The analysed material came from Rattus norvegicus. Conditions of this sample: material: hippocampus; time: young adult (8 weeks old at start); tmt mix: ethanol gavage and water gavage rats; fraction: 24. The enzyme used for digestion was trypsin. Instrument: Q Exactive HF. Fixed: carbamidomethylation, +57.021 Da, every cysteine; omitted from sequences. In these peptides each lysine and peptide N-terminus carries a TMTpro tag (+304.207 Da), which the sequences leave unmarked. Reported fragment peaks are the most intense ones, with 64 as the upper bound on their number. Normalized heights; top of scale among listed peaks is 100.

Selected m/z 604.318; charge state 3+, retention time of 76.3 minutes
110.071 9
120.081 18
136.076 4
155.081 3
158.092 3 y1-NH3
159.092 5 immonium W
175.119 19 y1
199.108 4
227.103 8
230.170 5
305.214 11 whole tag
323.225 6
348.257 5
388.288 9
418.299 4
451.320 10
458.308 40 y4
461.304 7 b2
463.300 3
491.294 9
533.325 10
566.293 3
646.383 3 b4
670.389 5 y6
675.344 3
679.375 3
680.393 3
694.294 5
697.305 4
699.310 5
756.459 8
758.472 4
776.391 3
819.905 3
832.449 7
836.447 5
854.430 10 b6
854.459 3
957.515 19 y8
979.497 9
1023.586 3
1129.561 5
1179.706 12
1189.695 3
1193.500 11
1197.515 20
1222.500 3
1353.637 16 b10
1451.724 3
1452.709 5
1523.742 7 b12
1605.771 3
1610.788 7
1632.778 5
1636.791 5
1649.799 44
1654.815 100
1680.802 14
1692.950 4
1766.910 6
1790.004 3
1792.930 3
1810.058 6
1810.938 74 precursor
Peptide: GVGQADWTPDLGLR, carrying a sodium ion in place of a proton (+21.982 Da) at an undetermined site
Confidence: 0.90
Protein: Tankyrase 1 binding protein 1 (Tnks1bp1, D3ZF26) | Protein positions: 1253-1266 | Precursor neutral mass: 1809.932 Da